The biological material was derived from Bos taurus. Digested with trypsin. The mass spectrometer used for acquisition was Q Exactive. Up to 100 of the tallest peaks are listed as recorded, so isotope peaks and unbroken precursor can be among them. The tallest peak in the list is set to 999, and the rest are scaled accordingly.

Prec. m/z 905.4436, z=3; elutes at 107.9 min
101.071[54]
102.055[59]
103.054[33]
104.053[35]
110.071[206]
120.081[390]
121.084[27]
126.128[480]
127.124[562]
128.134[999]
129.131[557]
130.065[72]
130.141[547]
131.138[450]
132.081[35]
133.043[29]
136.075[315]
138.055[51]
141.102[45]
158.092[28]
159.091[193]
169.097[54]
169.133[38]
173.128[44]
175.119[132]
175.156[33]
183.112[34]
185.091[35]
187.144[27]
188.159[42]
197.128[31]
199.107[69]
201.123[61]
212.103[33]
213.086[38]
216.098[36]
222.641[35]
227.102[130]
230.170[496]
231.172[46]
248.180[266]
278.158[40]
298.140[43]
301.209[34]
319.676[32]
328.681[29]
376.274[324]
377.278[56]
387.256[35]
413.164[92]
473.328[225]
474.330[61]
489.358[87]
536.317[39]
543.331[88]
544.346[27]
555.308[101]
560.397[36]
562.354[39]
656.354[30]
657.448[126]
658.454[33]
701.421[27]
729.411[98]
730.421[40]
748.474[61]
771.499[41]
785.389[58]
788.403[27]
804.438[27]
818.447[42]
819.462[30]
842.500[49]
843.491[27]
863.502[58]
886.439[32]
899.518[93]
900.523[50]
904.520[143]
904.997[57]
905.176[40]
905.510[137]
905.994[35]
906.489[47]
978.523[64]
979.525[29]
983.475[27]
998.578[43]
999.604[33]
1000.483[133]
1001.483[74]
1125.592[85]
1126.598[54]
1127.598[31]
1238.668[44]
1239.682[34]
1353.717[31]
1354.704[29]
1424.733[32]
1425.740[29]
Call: (tmt)-GM(ox)GQTETNPEADLFDDVITFIR (prob. 98%)
Monoisotopic mass: 2713.3108 Da
Mass error: -0.7 ppm
Share of listed intensity explained: 56%
Source protein: Complement component C9 (C9, Q3MHN2)
Neutral mass: 2713.309 Da
Residues the ladder does not order: G1-E10, V17-I18, T19-I21
Labelled peaks: 101.071: imm(Q) | 102.055: imm(E) | 104.053: imm(M) | 120.081: imm(F) | 121.084: imm(F) M+1 | 126.128: reporter | 127.124: reporter | 128.134: reporter | 129.131: reporter | 130.141: reporter | 131.138: reporter | 158.092: y1-NH3 | 175.119: y1 | 230.170: tag ion | 231.172: tag ion M+1 | 536.317: y4 | 555.308: b4-CH4SO | 656.354: b5-CH4SO | 748.474: y6 | 863.502: y7 | 978.523: y8 | 979.525: y8 M+1 | 1000.483: b8-CH4SO | 1001.483: b8-CH4SO M+1 | 1125.592: y9 | 1126.598: y9 M+1 | 1127.598: y9 M+2 | 1238.668: y10 | 1239.682: y10 M+1 | 1353.717: y11 | 1424.733: y12 | 1425.740: y12 M+1